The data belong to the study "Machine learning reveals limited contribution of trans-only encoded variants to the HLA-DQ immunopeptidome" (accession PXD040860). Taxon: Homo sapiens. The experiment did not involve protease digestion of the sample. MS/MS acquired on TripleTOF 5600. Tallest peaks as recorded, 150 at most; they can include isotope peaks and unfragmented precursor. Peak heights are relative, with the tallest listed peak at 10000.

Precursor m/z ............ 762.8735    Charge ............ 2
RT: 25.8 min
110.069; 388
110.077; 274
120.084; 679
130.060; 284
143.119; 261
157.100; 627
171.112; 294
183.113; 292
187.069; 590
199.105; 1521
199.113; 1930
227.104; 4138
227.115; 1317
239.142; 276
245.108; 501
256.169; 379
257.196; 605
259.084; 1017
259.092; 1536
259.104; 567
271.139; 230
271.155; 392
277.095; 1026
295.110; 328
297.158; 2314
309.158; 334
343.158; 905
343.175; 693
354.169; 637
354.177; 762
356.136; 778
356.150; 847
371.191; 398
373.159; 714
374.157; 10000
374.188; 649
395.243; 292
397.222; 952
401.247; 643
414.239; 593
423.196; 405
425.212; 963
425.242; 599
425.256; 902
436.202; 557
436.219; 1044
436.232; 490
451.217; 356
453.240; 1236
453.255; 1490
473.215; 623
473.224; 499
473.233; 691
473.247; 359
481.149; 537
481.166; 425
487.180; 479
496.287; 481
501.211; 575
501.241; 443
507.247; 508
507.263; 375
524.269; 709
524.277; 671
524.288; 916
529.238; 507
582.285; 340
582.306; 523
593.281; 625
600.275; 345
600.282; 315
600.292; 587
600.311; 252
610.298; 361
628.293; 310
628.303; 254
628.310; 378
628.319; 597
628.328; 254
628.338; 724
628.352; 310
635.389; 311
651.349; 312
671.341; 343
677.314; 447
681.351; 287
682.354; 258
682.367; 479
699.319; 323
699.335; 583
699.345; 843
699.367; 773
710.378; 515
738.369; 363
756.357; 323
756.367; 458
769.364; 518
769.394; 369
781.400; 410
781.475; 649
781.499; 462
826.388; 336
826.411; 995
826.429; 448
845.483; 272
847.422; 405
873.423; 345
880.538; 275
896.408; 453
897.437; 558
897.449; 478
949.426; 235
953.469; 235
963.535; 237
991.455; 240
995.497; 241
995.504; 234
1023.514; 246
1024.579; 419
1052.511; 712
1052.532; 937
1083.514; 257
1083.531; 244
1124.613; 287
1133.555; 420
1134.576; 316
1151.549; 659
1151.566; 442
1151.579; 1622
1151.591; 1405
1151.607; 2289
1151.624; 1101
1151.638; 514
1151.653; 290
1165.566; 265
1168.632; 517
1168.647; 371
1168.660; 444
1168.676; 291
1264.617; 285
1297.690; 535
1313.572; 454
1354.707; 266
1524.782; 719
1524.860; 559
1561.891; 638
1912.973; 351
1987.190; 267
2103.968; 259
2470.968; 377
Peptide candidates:
1) GVVDAWAGPAQVPEE	very high
Modified residues: none
Molecular formula: C68H101N17O23
Precursor mass error: +4.5 ppm
Intensity explained: 25%
Bond coverage: 9 of 14
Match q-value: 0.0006
Protein's organism: Homo sapiens
Measured neutral mass: 1523.732 Da
Order taken from the database: G1-V2, P9-Q11, P13-E15
Annotated peaks: 157.10 = b2+, 256.17 = b3+, 259.09 = y2-H2O+, 297.16 = int PAQ, 354.18 = int GPAQ, 356.15 = y3-H2O+, 371.19 = b4+, 374.16 = y3+, 473.22 = y4+, 600.31 = a6+, 610.30 = b6-H2O+, 628.31 = b6+, 699.35 = b7+, 738.37 = b8-H2O+, 756.37 = b8+, 769.36 = y7+, 826.39 = y8+, 897.44 = y9+, 1052.51 = b11+, 1083.51 = y10+, 1133.56 = b12-H2O+, 1134.58 = b12-NH3+, 1151.58 = b12+